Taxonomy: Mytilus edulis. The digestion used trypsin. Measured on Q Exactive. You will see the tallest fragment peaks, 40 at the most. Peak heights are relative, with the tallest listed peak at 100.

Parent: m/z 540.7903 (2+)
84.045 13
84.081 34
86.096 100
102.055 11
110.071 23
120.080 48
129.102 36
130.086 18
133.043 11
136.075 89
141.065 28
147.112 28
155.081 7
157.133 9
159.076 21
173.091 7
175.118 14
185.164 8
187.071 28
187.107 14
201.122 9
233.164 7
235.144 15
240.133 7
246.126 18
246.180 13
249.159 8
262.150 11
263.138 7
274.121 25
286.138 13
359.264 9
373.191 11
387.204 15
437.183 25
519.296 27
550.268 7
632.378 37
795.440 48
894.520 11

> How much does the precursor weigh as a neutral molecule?
A neutral mass of 1079.566 Da follows from (m/z − 1.00728) × 2.

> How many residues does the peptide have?
Peptide length = 9 residues.

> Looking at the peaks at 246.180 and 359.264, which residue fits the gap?
Spacing 113.084 -> leucine or isoleucine (L/I), residue mass 113.084.

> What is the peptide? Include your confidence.
ADVYLC[+57.0215]LVK (99%)

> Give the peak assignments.
84.08 is immonium K-NH3, 86.10 is immonium L/I, 129.10 is y_1-H2O, 130.09 is y_1-NH3, 133.04 is immonium C(cam), 136.08 is immonium Y, 147.11 is y_1, 159.08 is a_2, 187.07 is b_2, 235.14 is internal VY-CO, 246.13 is internal LC[+57.0215]-CO, 246.18 is y_2, 263.14 is internal VY, 274.12 is internal LC[+57.0215], 286.14 is b_3, 359.26 is y_3, 373.19 is internal C[+57.0215]LV, 387.20 is internal LC[+57.0215]L, 437.18 is internal YLC[+57.0215], 519.30 is y_4, 550.27 is internal YLC[+57.0215]L, 632.38 is y_5, 795.44 is y_6

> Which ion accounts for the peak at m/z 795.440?
It is y_6 at m/z 795.440: the last 6 residues (YLCLVK), charge 1+.

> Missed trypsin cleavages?
Zero missed sites.

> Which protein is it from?
EIF3M (MEDL_783, A0A8S3PUC6), residues 66 to 74.

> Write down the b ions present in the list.
b2 and b3.